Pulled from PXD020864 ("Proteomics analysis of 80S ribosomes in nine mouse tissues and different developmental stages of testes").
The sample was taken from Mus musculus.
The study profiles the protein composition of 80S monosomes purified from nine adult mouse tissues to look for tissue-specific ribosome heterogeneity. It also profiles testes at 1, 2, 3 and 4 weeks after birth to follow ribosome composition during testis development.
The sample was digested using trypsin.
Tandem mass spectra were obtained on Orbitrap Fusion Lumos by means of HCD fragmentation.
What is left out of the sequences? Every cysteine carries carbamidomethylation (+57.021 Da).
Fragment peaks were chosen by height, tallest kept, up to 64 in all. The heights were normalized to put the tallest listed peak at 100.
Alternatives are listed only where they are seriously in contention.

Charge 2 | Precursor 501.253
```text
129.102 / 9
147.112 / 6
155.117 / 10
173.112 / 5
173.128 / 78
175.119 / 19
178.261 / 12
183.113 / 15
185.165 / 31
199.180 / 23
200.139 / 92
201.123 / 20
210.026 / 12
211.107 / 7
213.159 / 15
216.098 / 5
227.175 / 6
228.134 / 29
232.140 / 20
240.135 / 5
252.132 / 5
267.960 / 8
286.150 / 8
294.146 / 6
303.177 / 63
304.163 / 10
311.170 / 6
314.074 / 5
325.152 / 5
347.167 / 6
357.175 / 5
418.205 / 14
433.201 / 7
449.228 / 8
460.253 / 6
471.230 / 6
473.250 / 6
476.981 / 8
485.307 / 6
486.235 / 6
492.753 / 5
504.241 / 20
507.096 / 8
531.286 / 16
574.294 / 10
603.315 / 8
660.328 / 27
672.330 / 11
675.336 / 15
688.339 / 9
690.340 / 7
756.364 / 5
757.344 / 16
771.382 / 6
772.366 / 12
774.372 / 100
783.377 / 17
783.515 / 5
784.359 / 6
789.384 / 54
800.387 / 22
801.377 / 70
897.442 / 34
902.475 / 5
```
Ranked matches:
1. NLNELDQR (99%)
Mods: none
Formula: C40H68N14O16
Calculated monoisotopic mass: 1000.4938 Da
Cleavages seen: 6 of 7
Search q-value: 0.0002
Species: Mus musculus
Neutral mass: 1000.491 Da
Residues whose order the peaks leave open: N1-L2
Assigned peaks: y(6) at 774.37, a(2) at 200.14, y(2) at 303.18, b(2) at 228.13, y(5) at 660.33, y(1) at 175.12, y(6)-17 at 757.34, y(4) at 531.29, y(3) at 418.21, y(2)-17 at 286.15, b(2)-17 at 211.11, y(6)-18 at 756.36, int(LNE) at 357.18, b(3)-17 at 325.15